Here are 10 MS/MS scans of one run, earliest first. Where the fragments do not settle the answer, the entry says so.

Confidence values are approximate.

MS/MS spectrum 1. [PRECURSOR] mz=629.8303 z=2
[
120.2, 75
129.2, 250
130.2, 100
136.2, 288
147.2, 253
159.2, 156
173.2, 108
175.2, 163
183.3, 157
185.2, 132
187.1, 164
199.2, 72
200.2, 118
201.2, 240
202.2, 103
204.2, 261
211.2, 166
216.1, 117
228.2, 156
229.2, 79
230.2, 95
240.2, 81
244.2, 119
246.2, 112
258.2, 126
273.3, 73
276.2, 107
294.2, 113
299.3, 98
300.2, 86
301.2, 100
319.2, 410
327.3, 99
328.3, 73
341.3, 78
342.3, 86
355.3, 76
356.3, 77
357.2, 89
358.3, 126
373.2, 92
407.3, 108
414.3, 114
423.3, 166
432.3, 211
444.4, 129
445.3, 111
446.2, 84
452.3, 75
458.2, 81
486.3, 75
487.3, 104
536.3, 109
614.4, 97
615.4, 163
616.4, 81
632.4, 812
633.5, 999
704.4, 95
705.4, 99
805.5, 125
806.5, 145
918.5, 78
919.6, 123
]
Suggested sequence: PSRLATAGWDGK
ID confidence: 0.99
Specificity: one end was not made by the enzyme
Interpreted peaks: [(147.2, "y1 +K"), (204.2, "y2 +G"), (319.2, "y3 +D"), (633.5, "y6 +AGW"), (805.5, "y8 +AT"), (918.5, "y9 +L"), (185.2, "b2 +PS"), (341.3, "b3 +R"), (129.2, "y1-H2O"), (301.2, "y3-H2O"), (487.3, "y4-H2O"), (615.4, "y6-H2O"), (159.2, "W immonium")]

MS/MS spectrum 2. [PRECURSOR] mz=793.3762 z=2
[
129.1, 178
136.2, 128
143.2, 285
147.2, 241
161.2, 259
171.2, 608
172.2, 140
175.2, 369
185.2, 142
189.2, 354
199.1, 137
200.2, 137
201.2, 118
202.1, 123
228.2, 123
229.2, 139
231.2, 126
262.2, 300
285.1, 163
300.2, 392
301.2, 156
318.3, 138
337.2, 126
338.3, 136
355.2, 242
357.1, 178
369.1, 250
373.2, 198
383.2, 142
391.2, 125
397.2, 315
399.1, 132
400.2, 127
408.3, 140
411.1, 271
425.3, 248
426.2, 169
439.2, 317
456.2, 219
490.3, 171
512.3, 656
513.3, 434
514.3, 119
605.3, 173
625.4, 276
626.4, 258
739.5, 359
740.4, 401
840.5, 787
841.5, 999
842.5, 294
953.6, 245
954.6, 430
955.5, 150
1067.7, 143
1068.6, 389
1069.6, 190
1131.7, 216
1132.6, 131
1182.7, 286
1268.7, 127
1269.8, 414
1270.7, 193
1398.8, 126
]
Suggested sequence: STESNNLTNLSSYR
ID confidence: 0.99
Specificity: one end was not made by the enzyme
Interpreted peaks: [(175.2, "y1 +R"), (338.3, "y2 +Y"), (425.3, "y3 +S"), (512.3, "y4 +S"), (625.4, "y5 +L"), (739.5, "y6 +N"), (840.5, "y7 +T"), (953.6, "y8 +L"), (1067.7, "y9 +N"), (1268.7, "y11 +SN"), (189.2, "b2 +ST"), (318.3, "b3 +E"), (408.3, "y3-NH3"), (171.2, "b2-H2O"), (300.2, "b3-H2O"), (161.2, "a2"), (605.3, "a6"), (136.2, "Y immonium")]

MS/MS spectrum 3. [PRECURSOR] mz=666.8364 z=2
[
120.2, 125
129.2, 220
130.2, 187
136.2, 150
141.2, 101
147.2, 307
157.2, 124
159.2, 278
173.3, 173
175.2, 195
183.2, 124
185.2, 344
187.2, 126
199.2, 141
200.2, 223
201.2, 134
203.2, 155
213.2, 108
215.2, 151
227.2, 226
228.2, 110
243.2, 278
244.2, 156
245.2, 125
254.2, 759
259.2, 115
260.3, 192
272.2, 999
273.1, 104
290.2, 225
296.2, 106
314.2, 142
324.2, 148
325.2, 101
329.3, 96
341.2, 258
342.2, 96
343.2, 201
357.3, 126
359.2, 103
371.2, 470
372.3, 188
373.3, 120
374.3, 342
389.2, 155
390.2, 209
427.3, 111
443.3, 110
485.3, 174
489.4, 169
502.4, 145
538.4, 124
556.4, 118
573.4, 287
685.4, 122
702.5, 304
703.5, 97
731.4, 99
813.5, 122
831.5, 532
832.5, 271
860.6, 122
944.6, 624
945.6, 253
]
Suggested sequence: DSSVIEEAQNLK
ID confidence: 0.99
Specificity: one end was not made by the enzyme
Interpreted peaks: [(147.2, "y1 +K"), (260.3, "y2 +L"), (374.3, "y3 +N"), (573.4, "y5 +AQ"), (702.5, "y6 +E"), (831.5, "y7 +E"), (944.6, "y8 +I"), (203.2, "b2 +DS"), (290.2, "b3 +S"), (389.2, "b4 +V"), (129.2, "y1-H2O"), (243.2, "y2-NH3"), (357.3, "y3-NH3"), (556.4, "y5-NH3"), (685.4, "y6-NH3"), (185.2, "b2-H2O"), (272.2, "b3-H2O"), (371.2, "b4-H2O"), (175.2, "a2"), (485.3, "y4-NH3 or b5-NH3"), (502.4, "b5 or y4"), (813.5, "b8-H2O or y7-H2O"), (703.5, "y6 13C"), (832.5, "y7 13C"), (945.6, "y8 13C")]

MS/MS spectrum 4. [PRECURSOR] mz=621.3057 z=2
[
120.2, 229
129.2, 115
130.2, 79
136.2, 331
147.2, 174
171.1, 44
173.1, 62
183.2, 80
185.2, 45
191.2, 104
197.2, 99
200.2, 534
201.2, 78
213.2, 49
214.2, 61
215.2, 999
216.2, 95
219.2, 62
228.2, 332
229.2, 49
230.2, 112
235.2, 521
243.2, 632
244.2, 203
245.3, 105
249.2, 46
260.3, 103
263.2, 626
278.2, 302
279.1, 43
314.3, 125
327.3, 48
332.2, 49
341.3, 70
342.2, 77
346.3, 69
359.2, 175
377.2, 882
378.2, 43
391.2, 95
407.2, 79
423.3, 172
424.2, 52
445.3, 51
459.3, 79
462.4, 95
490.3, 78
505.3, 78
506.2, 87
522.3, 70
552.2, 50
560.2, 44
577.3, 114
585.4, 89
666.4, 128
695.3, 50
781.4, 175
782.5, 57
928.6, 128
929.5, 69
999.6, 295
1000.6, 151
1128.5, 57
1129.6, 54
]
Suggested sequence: LEAFDNEYLK
ID confidence: 0.99
Specificity: one end was not made by the enzyme
Interpreted peaks: [(147.2, "y1 +K"), (260.3, "y2 +L"), (423.3, "y3 +Y"), (552.2, "y4 +E"), (666.4, "y5 +N"), (781.4, "y6 +D"), (391.2, "y6^2"), (928.6, "y7 +F"), (999.6, "y8 +A"), (1128.5, "y9 +E"), (243.2, "b2 +LE"), (314.3, "b3 +A"), (129.2, "y1-H2O"), (215.2, "a2"), (120.2, "F immonium"), (136.2, "Y immonium"), (424.2, "y3 13C"), (782.5, "y6 13C"), (929.5, "y7 13C"), (1000.6, "y8 13C")]

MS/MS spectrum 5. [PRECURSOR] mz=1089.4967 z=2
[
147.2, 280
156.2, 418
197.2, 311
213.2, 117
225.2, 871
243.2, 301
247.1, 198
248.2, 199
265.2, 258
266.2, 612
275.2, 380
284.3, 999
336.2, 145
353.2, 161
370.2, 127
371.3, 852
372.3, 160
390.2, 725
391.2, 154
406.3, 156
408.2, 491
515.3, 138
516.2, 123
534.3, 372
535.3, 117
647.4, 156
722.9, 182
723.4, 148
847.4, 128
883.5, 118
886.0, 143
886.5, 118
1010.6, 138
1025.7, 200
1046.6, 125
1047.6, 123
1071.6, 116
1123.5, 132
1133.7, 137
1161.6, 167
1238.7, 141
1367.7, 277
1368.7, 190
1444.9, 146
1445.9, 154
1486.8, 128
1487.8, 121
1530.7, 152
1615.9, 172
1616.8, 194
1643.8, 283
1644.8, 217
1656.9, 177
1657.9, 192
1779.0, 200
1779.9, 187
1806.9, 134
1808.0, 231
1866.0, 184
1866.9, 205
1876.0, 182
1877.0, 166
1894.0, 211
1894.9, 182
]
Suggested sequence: EYDLPDYRGEEYLYSHK with an M+1 precursor
ID confidence: 0.99
Interpreted peaks: [(147.2, "y1 +K"), (284.3, "y2 +H"), (371.3, "y3 +S"), (534.3, "y4 +Y"), (647.4, "y5 +L"), (1444.9, "y11"), (722.9, "y11^2"), (1656.9, "y13 +PD"), (408.2, "b3 +EYD"), (1238.7, "b10"), (1367.7, "b11 +E"), (1530.7, "b12 +Y"), (1643.8, "b13 +L"), (1806.9, "b14 +Y"), (1894.0, "b15 +S"), (266.2, "y2-H2O"), (353.2, "y3-H2O"), (275.2, "b2-H2O"), (390.2, "b3-H2O"), (1876.0, "b15-H2O"), (265.2, "a2"), (1866.0, "a15"), (372.3, "y3 13C"), (391.2, "b3-H2O 13C"), (535.3, "y4 13C"), (1368.7, "b11 13C"), (1445.9, "y11 13C"), (1644.8, "b13 13C"), (1657.9, "y13 13C"), (1877.0, "b15-H2O 13C"), (1894.9, "b15 13C")]

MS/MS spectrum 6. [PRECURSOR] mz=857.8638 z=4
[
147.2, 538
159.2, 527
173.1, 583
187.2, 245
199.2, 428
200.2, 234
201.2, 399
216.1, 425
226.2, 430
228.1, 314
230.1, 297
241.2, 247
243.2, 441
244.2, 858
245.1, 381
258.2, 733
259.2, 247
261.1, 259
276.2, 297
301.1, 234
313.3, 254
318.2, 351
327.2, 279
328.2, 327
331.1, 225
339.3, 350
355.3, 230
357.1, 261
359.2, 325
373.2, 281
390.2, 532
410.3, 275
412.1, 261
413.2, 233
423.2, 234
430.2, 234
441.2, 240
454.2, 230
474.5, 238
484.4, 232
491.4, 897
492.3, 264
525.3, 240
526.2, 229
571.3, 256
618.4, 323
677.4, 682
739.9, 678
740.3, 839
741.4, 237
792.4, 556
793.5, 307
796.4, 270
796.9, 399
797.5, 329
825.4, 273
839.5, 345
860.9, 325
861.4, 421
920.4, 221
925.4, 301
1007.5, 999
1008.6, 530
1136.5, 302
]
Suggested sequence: DGAGSHNWGTHNDEIEESLNQESQDWTNEK with an M+1 precursor
ID confidence: 0.98
Interpreted peaks: [(147.2, "y1 +K"), (276.2, "y2 +E"), (390.2, "y3 +N"), (491.4, "y4 +T"), (677.4, "y5 +W"), (339.3, "y5^2"), (792.4, "y6 +D"), (920.4, "y7 +Q"), (1007.5, "y8 +S"), (1136.5, "y9 +E"), (173.1, "b2 +DG"), (244.2, "b3 +A"), (301.1, "b4 +G"), (525.3, "b6 +SH"), (825.4, "b8 +NW"), (739.9, "b14^2"), (796.4, "b15^2 +I"), (860.9, "b16^2 +E"), (925.4, "b17^2 +E"), (373.2, "y3-NH3"), (226.2, "b3-H2O"), (216.1, "a3"), (159.2, "W immonium"), (793.5, "y6 13C"), (1008.6, "y8 13C")]

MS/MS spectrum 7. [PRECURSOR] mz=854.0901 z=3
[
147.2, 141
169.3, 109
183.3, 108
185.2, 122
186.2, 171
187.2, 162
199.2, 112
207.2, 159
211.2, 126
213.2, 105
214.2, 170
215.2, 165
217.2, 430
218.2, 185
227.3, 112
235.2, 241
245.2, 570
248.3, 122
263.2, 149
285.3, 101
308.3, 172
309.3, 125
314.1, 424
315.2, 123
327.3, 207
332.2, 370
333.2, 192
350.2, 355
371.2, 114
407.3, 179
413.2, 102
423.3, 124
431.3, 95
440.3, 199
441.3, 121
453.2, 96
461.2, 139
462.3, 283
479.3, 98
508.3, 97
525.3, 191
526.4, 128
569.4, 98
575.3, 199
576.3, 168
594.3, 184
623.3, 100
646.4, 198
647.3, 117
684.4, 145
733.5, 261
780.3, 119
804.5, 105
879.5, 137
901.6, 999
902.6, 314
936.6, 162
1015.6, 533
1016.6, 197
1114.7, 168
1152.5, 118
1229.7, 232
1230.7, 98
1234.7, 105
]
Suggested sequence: LTSESQISGVPPIVTDGPGAEGPHTN
ID confidence: 0.90
Specificity: one end was not made by the enzyme
Interpreted peaks: [(371.2, "y3 +HTN"), (186.2, "y3^2"), (525.3, "y5 +GP"), (263.2, "y5^2"), (879.5, "y9"), (440.3, "y9^2"), (936.6, "y10 +G"), (1152.5, "y12 +TD"), (780.3, "y16^2"), (901.6, "y19^2 +SGV"), (431.3, "b4"), (646.4, "b6 +SQ"), (508.3, "y5-NH3"), (413.2, "b4-H2O")]

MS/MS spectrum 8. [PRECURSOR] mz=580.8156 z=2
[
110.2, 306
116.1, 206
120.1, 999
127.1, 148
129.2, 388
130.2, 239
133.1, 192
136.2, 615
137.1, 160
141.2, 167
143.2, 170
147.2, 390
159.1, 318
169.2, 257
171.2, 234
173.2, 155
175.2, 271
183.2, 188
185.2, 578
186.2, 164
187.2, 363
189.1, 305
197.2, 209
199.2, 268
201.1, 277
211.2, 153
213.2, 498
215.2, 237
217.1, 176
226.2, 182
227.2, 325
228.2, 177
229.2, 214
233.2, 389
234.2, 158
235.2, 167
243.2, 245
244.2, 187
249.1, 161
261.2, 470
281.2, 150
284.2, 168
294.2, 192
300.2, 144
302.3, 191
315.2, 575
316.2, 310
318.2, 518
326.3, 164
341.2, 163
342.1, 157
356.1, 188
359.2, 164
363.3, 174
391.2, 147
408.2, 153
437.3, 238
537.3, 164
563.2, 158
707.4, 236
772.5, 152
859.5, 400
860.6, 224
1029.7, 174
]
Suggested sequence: MGLSGWQIIR
ID confidence: 0.70
Interpreted peaks: [(175.2, "y1 +R"), (772.5, "y6"), (859.5, "y7 +S"), (1029.7, "y9 +GL"), (189.1, "b2 +MG"), (302.3, "b3 +L"), (171.2, "b2-H2O"), (284.2, "b3-H2O"), (159.1, "W immonium"), (860.6, "y7 13C")]

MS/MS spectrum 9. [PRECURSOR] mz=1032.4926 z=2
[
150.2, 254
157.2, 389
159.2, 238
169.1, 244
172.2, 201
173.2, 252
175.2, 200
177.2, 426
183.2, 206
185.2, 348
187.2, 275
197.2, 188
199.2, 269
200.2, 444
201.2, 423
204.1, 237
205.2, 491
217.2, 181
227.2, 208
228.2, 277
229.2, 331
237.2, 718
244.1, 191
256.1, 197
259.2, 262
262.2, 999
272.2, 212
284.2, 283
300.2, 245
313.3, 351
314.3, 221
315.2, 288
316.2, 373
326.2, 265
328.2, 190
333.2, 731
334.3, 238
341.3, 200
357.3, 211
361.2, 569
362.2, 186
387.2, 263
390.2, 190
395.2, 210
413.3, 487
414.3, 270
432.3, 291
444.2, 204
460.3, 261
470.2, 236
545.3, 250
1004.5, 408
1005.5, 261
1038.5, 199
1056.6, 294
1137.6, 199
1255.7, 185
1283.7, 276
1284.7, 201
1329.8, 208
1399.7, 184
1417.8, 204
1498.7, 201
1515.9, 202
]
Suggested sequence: GFGVVEYDHPVESVQAISM
ID confidence: 0.99
Specificity: one end was not made by the enzyme
Interpreted peaks: [(150.2, "y1 +M"), (237.2, "y2 +S"), (205.2, "b2 +GF"), (262.2, "b3 +G"), (361.2, "b4 +V"), (460.3, "b5 +V"), (1004.5, "b9"), (1329.8, "b12 +PVE"), (1515.9, "b14 +SV"), (187.2, "b2-H2O"), (244.1, "b3-H2O"), (177.2, "a2"), (432.3, "a5"), (333.2, "a4 or y3-NH3"), (362.2, "b4 13C"), (1005.5, "b9 13C")]

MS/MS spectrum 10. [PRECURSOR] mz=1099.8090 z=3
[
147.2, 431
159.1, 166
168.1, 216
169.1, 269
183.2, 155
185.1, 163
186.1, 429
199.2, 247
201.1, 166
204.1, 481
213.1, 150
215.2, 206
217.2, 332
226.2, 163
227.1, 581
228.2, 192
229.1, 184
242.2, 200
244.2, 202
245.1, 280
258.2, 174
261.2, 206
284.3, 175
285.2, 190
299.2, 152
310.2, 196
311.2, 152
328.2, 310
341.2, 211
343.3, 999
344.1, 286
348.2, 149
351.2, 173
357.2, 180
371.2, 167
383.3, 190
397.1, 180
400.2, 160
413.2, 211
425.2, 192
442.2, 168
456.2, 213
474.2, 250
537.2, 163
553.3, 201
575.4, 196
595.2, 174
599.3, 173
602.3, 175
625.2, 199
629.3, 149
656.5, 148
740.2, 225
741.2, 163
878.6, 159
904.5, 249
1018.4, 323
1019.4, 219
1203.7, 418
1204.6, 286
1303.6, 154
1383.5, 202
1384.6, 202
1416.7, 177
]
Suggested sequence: HEN[Deamidated]GDADYDYSDLGPETNVDAIDDVTMPVK with an M+1 precursor
ID confidence: 0.70
Interpreted peaks: [(147.2, "y1 +K"), (343.3, "y3 +PV"), (474.2, "y4 +M"), (575.4, "y5 +T"), (904.5, "y8 +DDV"), (1203.7, "y11 +DAI"), (602.3, "y11^2"), (1416.7, "y13 +NV"), (625.2, "b6"), (740.2, "b7 +D"), (1018.4, "b9 +YD"), (1383.5, "b12 +YSD"), (537.2, "b5-NH3"), (1019.4, "b9 13C"), (1204.6, "y11 13C"), (1384.6, "b12 13C")]

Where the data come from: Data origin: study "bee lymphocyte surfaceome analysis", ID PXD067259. This one is from Apis mellifera. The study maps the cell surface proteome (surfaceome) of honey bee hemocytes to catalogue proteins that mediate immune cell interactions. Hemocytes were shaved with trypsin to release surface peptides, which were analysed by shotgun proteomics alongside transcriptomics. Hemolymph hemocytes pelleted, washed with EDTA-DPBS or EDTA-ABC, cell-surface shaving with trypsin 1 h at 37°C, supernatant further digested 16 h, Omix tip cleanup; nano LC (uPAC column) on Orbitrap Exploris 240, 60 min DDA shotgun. The sample: material: hemocytes; extract: cell-surface tryptic shaving peptides. Proteins were cut into peptides with trypsin. Note that the data were acquired on Orbitrap Exploris 240 with HCD fragmentation. Fragment masses are of low resolution, good to about 0.5 m/z.